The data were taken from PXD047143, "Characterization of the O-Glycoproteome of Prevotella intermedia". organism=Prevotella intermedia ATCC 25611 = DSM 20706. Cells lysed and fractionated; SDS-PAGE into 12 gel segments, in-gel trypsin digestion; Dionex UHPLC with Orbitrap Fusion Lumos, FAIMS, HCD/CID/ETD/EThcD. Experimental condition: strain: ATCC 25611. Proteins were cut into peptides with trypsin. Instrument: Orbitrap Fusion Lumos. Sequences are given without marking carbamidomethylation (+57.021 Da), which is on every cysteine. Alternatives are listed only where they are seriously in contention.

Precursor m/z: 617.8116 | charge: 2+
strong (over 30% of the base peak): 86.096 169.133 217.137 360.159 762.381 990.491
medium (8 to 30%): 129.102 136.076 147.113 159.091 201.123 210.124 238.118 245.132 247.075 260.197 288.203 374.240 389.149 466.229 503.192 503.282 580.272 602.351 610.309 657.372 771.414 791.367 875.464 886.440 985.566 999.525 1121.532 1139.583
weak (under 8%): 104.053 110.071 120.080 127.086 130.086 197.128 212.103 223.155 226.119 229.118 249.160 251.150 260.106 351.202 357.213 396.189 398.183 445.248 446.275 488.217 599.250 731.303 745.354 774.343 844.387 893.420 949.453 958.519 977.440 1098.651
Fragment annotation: 147.113 = y1, 260.197 = y2, 374.240 = y3, 503.282 = y4, 602.351 = y5, 762.381 = y6, 875.464 = y7, 990.491 = y8, 1121.532 = y9, 245.132 = b2, 360.159 = b3, 129.102 = y1-H2O, 130.086 = y1-NH3, 357.213 = y3-NH3, 745.354 = y6-NH3, 217.137 = a2, 201.123 = DI-CO internal, 229.118 = DI internal, 247.075 = MD internal, 260.106 = CV internal, 389.149 = DIC internal, 488.217 = DICV internal, 503.192 = CVEN internal, 86.096 = imm(L/I), 104.053 = imm(M)
Suggested sequence: LMDICVENIK
Confidence in the match: very high
Mods: only the fixed ones; Formula: C52H91N13O17S2; Monoisotopic mass: 1233.6097 Da; Bonds covered: 9 of 9; Neutral mass: 1233.609 Da; Order not fixed by the main ion series: none